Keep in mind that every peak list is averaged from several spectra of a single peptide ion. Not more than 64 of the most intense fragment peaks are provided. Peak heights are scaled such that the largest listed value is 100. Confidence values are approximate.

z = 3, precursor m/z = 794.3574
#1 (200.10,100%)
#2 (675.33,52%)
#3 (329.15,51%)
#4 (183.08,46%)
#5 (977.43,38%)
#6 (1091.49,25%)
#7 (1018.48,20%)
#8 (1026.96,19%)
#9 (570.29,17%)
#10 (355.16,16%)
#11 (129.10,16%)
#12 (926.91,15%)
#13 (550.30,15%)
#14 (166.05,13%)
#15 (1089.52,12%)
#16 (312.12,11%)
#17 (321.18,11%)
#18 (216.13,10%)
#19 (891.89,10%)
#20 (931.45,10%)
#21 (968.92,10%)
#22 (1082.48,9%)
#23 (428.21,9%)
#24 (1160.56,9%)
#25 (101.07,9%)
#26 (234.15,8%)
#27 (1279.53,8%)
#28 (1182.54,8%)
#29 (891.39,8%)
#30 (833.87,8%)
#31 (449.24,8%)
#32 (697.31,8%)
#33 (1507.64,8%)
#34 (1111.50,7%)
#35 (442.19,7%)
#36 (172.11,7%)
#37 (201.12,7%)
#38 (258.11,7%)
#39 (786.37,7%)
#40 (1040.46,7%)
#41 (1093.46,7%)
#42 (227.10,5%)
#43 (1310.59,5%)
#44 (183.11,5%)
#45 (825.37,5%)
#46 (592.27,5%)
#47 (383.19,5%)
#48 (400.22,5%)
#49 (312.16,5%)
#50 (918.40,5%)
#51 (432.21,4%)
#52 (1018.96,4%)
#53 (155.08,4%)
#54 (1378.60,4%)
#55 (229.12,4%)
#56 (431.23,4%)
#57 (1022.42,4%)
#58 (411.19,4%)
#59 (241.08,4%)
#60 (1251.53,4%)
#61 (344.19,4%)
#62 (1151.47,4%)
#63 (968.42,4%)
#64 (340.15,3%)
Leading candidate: AQEVTADNNQQAASGAQPEQSKS with a sodium ion in place of a proton (+21.982 Da); the site is not settled [firm]
From protein: Multidrug efflux pump subunit AcrA (acrA, P0AE06); Location: 375-397; Species: Escherichia coli
Marked peaks: 101.07 (immonium Q), 172.11 (a2), 183.08 (b2-NH3), 183.11 (internal-VT-H2O), 200.10 (b2), 201.12 (internal-VT), 216.13 (y2-H2O), 229.12 (internal-EV), 234.15 (y2), 258.11 (internal-QE), 312.12 (b3-NH3), 321.18 (y3), 329.15 (b3), 344.19 (internal-QSK), 400.22 (a4), 411.19 (b4-NH3), 428.21 (b4), 431.23 (y4-H2O), 432.21 (y4-NH3), 449.24 (y4), 592.27 (internal-PE[Cation:Na]QSK), 697.31 (y6), 825.37 (y7), 833.87 (y16²⁺), 891.39 (y17²⁺), 891.89 (y17²⁺ isotope), 918.40 (y18-NH3²⁺), 926.91 (y18²⁺), 968.42 (y19-H2O²⁺), 968.92 (y19-NH3²⁺), 977.43 (y19²⁺), 1026.96 (y20²⁺), 1040.46 (y10), 1082.48 (y21-H2O²⁺), 1091.49 (y21²⁺), 1111.50 (y11), 1182.54 (y12), 1310.59 (y13)

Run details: The sample originates from Escherichia coli. The fragments were produced by HCD.